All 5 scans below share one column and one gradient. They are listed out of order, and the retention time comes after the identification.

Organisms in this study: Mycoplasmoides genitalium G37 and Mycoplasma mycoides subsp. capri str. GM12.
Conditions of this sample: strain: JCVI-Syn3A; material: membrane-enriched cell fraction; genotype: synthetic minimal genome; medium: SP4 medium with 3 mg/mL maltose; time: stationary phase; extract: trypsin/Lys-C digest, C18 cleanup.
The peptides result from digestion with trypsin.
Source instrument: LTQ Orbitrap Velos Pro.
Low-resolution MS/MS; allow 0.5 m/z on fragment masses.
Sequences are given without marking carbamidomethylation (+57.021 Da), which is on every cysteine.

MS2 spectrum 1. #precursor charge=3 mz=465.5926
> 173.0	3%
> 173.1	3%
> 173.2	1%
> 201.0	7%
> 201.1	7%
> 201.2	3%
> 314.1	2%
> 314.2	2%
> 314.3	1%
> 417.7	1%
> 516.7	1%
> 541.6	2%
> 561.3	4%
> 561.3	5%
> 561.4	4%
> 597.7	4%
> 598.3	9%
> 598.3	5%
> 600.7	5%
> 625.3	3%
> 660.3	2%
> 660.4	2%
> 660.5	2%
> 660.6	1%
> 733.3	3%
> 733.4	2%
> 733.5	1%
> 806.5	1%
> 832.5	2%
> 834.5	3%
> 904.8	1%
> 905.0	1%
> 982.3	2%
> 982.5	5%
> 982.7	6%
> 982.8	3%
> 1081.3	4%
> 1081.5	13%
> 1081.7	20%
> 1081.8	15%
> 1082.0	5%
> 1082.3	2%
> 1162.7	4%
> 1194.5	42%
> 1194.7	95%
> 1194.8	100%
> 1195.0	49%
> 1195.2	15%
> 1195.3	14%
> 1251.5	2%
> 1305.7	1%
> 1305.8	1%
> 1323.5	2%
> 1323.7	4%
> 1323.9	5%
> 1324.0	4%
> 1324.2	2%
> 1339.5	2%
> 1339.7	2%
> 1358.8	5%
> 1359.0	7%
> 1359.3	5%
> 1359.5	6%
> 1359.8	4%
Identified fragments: y5 at 561.3; y6 +V at 660.4; y9 +NHA at 982.7; y10 +V at 1081.7; y11 +L at 1194.8; y11^2 at 598.3; y12 +E at 1323.9; b2 +AE at 201.0; b3 +L at 314.2; b8 at 834.5; a2 at 173.1
Likeliest peptide: AELVNHAVSLVDK
Probability correct: 95%
Eluted at 61.3 min

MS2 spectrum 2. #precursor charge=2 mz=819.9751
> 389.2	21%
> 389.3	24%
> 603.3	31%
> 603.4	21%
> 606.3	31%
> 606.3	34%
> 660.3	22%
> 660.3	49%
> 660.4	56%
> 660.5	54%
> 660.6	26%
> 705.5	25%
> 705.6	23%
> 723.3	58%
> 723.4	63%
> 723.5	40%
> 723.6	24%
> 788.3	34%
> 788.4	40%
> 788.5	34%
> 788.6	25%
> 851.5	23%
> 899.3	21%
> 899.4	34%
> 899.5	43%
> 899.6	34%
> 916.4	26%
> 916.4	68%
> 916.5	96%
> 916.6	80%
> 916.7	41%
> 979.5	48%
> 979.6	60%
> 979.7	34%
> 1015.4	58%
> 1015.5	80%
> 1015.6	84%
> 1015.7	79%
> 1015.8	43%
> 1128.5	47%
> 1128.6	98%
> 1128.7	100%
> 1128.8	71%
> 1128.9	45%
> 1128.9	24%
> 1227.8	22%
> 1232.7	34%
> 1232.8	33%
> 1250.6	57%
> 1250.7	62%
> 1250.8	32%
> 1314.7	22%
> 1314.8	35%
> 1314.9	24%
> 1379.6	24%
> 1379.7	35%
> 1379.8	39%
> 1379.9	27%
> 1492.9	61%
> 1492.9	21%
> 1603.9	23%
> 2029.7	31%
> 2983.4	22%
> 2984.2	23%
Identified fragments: y3 +EIK at 389.3; y5 +TL at 603.3; y6 +G at 660.4; y7 +Q at 788.4; y8 +Q at 916.5; y9 +V at 1015.6; y10 +L at 1128.7; y11 +V at 1227.8; y12 +S at 1314.8; b8 at 723.4; b9 +Q at 851.5; b10 +Q at 979.6; b13 +GTL at 1250.7; b14 +E at 1379.8; b15 +I at 1492.9; y8-17 at 899.3; b7-18 at 606.3; b8-18 at 705.5; b13-18 at 1232.7
Likeliest peptide: GPVASVLVQQGTLEIK
Probability correct: 99%
Eluted at 82.3 min

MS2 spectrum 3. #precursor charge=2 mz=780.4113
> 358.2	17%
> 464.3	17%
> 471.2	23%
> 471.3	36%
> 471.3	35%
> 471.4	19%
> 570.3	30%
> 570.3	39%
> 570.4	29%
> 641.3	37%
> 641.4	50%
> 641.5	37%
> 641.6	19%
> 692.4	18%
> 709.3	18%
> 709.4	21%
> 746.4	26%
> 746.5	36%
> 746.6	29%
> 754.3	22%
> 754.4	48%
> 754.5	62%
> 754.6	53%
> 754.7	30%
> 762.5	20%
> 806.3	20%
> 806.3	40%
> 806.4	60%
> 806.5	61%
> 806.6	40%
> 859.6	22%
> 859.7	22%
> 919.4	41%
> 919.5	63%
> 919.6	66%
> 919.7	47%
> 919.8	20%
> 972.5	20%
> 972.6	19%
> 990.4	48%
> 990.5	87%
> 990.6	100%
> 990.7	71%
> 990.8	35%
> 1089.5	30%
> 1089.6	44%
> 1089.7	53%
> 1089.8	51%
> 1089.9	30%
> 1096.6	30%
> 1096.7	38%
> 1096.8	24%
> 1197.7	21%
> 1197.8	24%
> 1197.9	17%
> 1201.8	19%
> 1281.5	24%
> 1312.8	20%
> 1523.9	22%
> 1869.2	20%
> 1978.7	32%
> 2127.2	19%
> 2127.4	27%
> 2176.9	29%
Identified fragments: y4 at 464.3; y6 +DL at 692.4; y7 +N at 806.5; y8 +I at 919.6; y9 +A at 990.6; y10 +V at 1089.7; b3 +DIE at 358.2; b4 +I at 471.3; b5 +V at 570.3; b6 +A at 641.4; b7 +I at 754.5; b10 +NDL at 1096.7; b11 +T at 1197.8; b12 +D at 1312.8; y9-18 at 972.5
Likeliest peptide: DIEIVAINDLTDTK
Probability correct: 99%
Eluted at 90.5 min

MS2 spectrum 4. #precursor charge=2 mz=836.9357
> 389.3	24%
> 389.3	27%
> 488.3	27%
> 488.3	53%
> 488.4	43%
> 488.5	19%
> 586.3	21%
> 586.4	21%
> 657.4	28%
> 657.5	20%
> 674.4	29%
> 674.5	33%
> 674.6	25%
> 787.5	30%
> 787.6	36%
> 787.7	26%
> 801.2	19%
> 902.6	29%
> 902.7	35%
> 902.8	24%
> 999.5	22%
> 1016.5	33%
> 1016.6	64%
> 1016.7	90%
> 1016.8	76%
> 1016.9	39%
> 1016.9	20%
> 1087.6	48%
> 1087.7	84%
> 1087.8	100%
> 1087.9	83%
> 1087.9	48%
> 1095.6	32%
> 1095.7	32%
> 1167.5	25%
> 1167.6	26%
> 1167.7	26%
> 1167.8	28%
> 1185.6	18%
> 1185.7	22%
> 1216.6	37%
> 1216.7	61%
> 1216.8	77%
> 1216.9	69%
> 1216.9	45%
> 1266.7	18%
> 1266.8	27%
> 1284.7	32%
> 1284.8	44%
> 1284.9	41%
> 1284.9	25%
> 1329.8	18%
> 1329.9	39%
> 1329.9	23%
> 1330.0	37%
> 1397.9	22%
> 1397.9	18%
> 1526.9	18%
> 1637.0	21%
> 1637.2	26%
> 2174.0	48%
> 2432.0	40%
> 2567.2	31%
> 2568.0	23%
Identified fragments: y3 +IEK at 389.3; y4 +V at 488.3; y6 +SV at 674.5; y7 +L at 787.6; y8 +D at 902.7; y9 +N at 1016.7; y10 +A at 1087.8; y11 +E at 1216.8; y12 +L at 1329.9; b5 at 586.3; b6 +A at 657.4; b9 +NDL at 999.5; b11 +SV at 1185.7; b12 +V at 1284.8; b13 +I at 1397.9; b14 +E at 1526.9; b11-18 at 1167.8; b12-18 at 1266.8
Likeliest peptide: DDILEANDLSVVIEK
Probability correct: 99%
Eluted at 88.3 min

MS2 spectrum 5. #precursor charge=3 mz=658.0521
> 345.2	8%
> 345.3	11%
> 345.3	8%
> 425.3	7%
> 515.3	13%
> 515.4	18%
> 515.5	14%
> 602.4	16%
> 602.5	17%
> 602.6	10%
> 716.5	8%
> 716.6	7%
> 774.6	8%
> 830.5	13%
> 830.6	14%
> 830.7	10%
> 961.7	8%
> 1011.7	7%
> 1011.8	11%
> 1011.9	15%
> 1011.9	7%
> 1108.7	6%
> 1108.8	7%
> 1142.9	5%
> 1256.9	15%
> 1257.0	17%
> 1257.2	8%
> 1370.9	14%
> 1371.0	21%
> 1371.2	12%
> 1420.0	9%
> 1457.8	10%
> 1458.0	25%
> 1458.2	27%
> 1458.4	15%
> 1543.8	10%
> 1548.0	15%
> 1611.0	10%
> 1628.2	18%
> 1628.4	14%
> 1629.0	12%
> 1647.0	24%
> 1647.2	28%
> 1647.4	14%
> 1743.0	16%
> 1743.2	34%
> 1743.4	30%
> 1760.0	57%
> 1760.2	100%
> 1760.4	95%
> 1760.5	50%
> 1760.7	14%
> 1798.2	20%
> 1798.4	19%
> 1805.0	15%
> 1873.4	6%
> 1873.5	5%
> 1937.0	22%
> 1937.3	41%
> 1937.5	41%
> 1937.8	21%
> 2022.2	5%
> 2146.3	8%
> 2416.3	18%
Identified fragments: y3 +AVR at 345.3; y5 +GL at 515.4; y6 +S at 602.5; y7 +N at 716.5; y8 +N at 830.6; y9 +M at 961.7; y10 +F at 1108.8; y13 +PLT at 1420.0; y14 +K at 1548.0; y14^2 at 774.6; y15 +V at 1647.2; y16 +L at 1760.2; y17 +L at 1873.4; b4 at 425.3; b9 at 1011.9; b10 +M at 1142.9; b11 +N at 1257.0; b12 +N at 1371.0; b13 +S at 1458.2; b15 +GL at 1628.2; b17 +AV at 1798.2; y16-17 at 1743.2
Likeliest peptide: VLLVKPLTFMNNSGLAVR
Probability correct: 99%
Eluted at 96.6 min